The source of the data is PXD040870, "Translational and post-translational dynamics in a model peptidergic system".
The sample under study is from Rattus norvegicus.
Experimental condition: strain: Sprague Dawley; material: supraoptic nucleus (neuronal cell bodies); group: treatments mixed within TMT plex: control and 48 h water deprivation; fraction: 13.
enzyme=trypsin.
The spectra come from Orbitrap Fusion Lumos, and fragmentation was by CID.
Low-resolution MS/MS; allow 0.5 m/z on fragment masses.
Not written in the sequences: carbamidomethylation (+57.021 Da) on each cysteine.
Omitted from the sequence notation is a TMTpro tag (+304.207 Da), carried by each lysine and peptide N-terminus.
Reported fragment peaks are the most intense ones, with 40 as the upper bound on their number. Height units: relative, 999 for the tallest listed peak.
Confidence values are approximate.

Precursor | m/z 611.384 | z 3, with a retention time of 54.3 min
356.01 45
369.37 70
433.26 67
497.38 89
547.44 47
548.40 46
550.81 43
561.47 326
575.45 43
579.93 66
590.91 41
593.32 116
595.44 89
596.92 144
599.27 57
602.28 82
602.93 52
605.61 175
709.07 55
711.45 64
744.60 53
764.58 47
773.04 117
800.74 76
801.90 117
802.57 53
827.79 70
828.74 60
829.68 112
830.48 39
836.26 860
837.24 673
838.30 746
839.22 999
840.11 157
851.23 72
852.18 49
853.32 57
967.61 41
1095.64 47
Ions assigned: y7 (711.45) | y8 (839.22) | y9 (967.61) | y10 (1095.64) | b1++ (369.37) | b2++ (433.26) | b3++ (497.38) | b4++ (561.47) | b7++ (709.07) | b8++ (744.60) | b9++ (773.04) | b10++ (829.68) | y6-NH3 (595.44) | b5-H2O++ or b5-NH3++ (602.28) | precursor-H2O+++ (605.61) | y8 isotope (840.11)
First choice: KQQQVPVAGIR - 99%
Molecular formula: C69[13C]14H144N20[15N]4O21; Calculated mass: 1831.1289 Da; Matched intensity: 41%; Neutral mass: 1831.130 Da